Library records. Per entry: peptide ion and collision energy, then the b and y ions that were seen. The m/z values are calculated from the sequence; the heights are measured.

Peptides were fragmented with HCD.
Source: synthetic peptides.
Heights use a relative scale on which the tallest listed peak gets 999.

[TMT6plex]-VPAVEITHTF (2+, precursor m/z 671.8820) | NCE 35
166.086 80 y1+
267.134 100 y2+
329.239 999 b1+
404.193 180 y3+
426.291 20 b2+
497.328 180 b3+
505.241 60 y4+
538.819 40 b8++
589.343 40 b9++
596.397 240 b4+
618.325 10 y5+
725.440 649 b5+
838.524 180 b6+
939.571 220 b7+
1014.525 20 y9+

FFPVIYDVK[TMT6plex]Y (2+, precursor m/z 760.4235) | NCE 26
295.144 120 b2+
392.197 80 b3+
491.265 110 b4+
515.295 40 y6++
539.339 180 y2+
604.349 100 b5+
613.355 999 y8++
638.407 160 y3+
686.889 40 y9++
753.434 300 y4+
767.413 30 b6+
916.498 829 y5+
1029.582 529 y6+
1128.650 80 y7+
1225.703 310 y8+

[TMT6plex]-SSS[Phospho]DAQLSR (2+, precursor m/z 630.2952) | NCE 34
175.119 659 y1+
262.151 110 y2+
317.202 190 b1+
375.235 100 y3+
404.234 50 b2+
503.294 100 y4+
574.331 999 y5+
686.260 250 b4+
689.358 150 y6+
885.355 100 b6+

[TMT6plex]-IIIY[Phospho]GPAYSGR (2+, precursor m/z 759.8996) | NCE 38
175.119 240 y1+
232.140 140 y2+
319.172 190 y3+
343.254 999 b1+
456.338 669 b2+
482.236 180 y4+
553.273 20 y5+
569.422 350 b3+
650.326 140 y6+
707.347 220 y7+
812.452 150 b4+
869.474 320 b5+
950.377 170 y8+
966.526 20 b6+
1037.563 180 b7+
1063.461 250 y9+
1176.545 440 y10+
1200.627 40 b8+